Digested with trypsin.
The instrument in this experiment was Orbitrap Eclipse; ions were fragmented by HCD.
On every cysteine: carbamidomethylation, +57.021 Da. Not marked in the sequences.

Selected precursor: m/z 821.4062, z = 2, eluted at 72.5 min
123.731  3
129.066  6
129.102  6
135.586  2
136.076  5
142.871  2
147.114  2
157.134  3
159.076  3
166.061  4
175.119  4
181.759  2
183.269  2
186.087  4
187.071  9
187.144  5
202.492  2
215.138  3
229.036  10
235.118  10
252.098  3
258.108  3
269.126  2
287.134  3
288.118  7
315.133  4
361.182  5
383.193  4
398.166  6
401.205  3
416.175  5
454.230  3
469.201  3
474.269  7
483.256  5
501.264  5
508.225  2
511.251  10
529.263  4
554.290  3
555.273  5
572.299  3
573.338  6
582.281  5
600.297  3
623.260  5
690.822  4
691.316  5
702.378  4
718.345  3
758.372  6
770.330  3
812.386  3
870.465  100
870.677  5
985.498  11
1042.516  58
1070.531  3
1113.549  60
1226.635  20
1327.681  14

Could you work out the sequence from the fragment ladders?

Neutral precursor mass: 1640.798 Da, from m/z 821.4062 at charge 2+.

y series, C-terminal residue first, counted from water plus a proton (19.018):
y1 175.119: +156.101 = R
y(n) 361.182: +186.063 = a gap consistent with W, or A + D, or E + G
y(n) 474.269: +113.087 = L/I
y(n) 573.338: +99.069 = V
y(n) 702.378: +129.040 = E
y(n) 870.465: +168.087 = a gap consistent with A + P
y(n) 985.498: +115.033 = D
y(n) 1042.516: +57.018 = G
y(n) 1113.549: +71.033 = A
y(n) 1226.635: +113.086 = L/I
y(n) 1327.681: +101.046 = T
From the end of the y ladder to the whole peptide (MH+): 314.12 = a gap consistent with Q + W

b series, N-terminal residue first, counted from a proton (1.007):
b(n) 129.066: +128.059 = a gap consistent with Q, or A + G
b(n) 186.087: +57.021 = G
b(n) 315.133: +129.046 = E
b(n) 416.175: +101.042 = T
b(n) 529.263: +113.088 = L/I
b(n) 600.297: +71.034 = A

Partial sequence: (128.059 Da)GETLAGD(168.087 Da)EVL(186.063 Da)R. Each L may be isoleucine.

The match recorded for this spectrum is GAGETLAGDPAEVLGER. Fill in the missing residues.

Gap 128.059 -> GA (128.059)
Gap 168.087 -> PA (168.090)
Gap 186.063 -> GE (186.064)
The whole peptide comes to 1640.801 Da, against 1640.798 measured.

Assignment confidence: very high, 99%
Fragment ions:
870.465 y8
1113.549 y11
1042.516 y10
1226.635 y12
1327.681 y13
985.498 y9
511.251 b6-H2O
187.071 int GE
288.118 int GET
474.269 y4
398.166 b5-H2O
129.066 b2
573.338 y5
582.281 b7-H2O
416.175 b5
501.264 a6
187.144 int TL-CO
361.182 y3
175.119 y1
702.378 y6
529.263 b6
186.087 b3
315.133 b4
159.076 int GE-CO
572.299 a7
287.134 y2-NH3
401.205 int GETL
600.297 b7
215.138 int TL
258.108 int AGE